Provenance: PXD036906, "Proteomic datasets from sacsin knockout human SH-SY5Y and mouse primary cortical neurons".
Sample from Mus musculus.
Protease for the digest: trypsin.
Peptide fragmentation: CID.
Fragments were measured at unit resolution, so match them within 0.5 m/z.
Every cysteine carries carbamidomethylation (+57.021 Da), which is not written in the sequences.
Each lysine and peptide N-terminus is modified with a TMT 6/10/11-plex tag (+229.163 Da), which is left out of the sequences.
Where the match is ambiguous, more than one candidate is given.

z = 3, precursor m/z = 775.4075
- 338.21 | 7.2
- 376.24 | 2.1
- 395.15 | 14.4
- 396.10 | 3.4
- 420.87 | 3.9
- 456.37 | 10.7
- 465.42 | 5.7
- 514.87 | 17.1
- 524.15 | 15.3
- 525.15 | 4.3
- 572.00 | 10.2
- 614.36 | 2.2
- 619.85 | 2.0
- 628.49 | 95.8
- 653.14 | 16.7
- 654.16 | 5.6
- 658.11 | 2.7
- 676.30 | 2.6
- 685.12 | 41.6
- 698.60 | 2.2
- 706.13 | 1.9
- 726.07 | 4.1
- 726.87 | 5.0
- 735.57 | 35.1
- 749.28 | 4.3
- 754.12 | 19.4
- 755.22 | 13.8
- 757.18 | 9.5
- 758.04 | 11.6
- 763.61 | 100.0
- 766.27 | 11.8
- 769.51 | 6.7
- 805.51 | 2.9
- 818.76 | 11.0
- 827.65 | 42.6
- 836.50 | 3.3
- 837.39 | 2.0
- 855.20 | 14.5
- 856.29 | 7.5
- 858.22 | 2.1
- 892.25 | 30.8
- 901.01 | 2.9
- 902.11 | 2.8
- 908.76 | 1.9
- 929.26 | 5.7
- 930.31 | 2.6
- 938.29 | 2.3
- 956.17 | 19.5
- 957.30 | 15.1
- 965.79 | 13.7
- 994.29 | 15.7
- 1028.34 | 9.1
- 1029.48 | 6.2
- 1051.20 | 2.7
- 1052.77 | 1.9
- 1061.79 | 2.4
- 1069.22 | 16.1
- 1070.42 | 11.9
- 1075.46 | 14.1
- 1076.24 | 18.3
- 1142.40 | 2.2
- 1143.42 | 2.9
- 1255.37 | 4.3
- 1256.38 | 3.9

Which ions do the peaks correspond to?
{"y2 +YR": 338.21, "y3 +G": 395.15, "y4 +E": 524.15, "y5 +E": 653.14, "y6 +T": 754.12, "y7 +T": 855.20, "y8 +T": 956.17, "y9 +L": 1069.22, "b3 +NWQ": 658.11, "b4 +V": 757.18, "b5 +T": 858.22, "b6 +A": 929.26, "b7 +V": 1028.34, "b7(2+)": 514.87, "b8 +N": 1142.40, "b9 +I": 1255.37, "b9(2+)": 628.49, "b10(2+) +L": 685.12, "b11(2+) +T": 735.57, "b13(2+) +TT": 836.50, "b14(2+) +E": 901.01, "b15(2+) +E": 965.79, "b16(2+) +G": 994.29, "b17(2+) +Y": 1075.46, "y8-18": 938.29, "b13-18(2+)": 827.65, "b14-18(2+)": 892.25, "y3 iso1": 396.10, "y4 iso1": 525.15, "y5 iso1": 654.16, "y7 iso1": 856.29, "b6 iso1": 930.31, "y8 iso1": 957.30, "b7 iso1": 1029.48, "b9 iso1": 1256.38}

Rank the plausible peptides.
NWQVTAVNILTTTEEGYR
P(correct): 99%
Competing matches: n/a